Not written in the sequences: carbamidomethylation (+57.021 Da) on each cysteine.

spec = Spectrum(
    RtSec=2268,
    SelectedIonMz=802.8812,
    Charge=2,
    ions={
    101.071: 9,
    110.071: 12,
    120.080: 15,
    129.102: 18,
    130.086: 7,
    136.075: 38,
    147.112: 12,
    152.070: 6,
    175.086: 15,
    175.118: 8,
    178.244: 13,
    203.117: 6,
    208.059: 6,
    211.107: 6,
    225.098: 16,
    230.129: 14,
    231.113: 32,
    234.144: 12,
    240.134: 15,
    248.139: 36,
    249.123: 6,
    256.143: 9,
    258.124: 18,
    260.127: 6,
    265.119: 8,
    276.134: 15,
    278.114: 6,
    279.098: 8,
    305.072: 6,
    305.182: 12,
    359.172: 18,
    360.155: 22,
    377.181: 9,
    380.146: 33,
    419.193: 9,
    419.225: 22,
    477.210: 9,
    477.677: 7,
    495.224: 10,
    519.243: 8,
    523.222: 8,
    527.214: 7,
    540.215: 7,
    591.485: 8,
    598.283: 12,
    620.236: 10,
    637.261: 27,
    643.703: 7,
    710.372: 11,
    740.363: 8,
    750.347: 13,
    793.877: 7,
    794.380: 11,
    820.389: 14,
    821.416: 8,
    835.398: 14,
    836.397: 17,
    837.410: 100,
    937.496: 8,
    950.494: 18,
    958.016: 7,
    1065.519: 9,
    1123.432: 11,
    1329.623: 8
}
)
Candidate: no confident match

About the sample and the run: This one is from Prevotella intermedia ATCC 25611 = DSM 20706. The sample: strain: ATCC 25611; medium: brain-heart infusion and tryptic soy broth with hemin, vitamin K and cysteine; time: 24 h growth. enzyme=trypsin. Instrument for these spectra: Orbitrap Fusion Lumos.